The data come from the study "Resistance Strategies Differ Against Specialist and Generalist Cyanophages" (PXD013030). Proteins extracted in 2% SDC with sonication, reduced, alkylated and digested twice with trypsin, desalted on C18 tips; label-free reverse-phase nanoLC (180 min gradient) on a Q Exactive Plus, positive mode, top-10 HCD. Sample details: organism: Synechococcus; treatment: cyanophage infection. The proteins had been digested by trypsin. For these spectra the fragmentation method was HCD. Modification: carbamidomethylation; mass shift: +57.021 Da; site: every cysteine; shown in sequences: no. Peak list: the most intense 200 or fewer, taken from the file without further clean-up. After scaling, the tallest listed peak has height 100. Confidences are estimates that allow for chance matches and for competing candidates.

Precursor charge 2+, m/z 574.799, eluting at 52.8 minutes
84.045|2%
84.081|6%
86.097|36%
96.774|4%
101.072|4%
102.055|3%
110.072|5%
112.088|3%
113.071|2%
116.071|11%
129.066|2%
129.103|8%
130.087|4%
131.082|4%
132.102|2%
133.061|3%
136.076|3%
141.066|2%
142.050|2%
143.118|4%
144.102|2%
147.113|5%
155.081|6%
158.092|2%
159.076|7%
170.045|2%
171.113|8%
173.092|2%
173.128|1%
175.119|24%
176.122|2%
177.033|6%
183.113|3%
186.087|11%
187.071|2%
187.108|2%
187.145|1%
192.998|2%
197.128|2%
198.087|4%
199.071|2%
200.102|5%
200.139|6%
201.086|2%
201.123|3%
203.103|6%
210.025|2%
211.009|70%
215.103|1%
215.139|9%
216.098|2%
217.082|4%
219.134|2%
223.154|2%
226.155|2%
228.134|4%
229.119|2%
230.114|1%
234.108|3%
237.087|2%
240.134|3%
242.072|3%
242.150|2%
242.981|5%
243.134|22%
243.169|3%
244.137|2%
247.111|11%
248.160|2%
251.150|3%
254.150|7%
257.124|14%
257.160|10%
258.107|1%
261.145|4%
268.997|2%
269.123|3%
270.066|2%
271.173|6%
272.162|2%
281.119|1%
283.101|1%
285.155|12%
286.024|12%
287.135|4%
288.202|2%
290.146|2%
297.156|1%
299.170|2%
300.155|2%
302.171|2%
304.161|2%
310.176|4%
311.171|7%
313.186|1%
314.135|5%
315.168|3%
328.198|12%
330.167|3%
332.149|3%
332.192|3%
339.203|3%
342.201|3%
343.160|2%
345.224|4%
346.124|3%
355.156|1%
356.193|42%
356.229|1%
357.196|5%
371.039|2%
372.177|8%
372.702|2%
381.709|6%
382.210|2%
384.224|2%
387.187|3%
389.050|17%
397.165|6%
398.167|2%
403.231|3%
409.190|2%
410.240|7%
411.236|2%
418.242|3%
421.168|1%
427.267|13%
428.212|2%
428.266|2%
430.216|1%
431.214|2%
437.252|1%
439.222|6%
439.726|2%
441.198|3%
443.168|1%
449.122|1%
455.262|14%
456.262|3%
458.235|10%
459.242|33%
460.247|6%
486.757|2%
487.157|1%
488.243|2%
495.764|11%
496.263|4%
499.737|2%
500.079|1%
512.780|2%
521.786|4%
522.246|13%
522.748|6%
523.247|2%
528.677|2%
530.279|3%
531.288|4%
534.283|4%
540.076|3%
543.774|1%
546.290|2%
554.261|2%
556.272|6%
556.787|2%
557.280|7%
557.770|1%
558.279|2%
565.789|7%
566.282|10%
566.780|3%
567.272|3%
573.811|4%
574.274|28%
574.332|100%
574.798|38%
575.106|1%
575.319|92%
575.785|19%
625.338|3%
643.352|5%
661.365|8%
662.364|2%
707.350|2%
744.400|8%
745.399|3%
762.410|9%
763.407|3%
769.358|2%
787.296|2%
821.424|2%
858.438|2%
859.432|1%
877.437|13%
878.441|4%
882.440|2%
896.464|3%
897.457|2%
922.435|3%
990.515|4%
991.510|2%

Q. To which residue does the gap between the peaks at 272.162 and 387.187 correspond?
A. gap=115.025; residue=aspartate (D); residue mass=115.027

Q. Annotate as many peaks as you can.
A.
175.12 y1
290.15 y2
418.24 y3
661.37 y6
762.41 y7
381.71 y7^2+
877.44 y8
439.22 y8^2+
990.52 y9
495.76 y9^2+
546.29 y10^2+
159.08 b2
272.16 b3
387.19 b4
158.09 y1-NH3
643.35 y6-H2O
744.40 y7-H2O
372.70 y7-H2O^2+
430.22 y8-H2O^2+
486.76 y9-H2O^2+
141.07 b2-H2O
254.15 b3-H2O
131.08 a2
565.79 p-H2O^2+
566.28 p-NH3^2+
574.80 p^2+
330.17 internal TLD
431.21 internal TLDT
84.08 K-NH3 immonium
86.10 L/I immonium
112.09 R-NH3 immonium
176.12 y1 13C
382.21 y7^2+ 13C
439.73 y8^2+ 13C
496.26 y9^2+ 13C
566.78 p-NH3^2+ 13C
662.36 y6 13C
745.40 y7-H2O 13C
763.41 y7 13C
878.44 y8 13C
991.51 y9 13C

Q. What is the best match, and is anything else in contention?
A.
#1 GTLDTSGVKDR, 0.99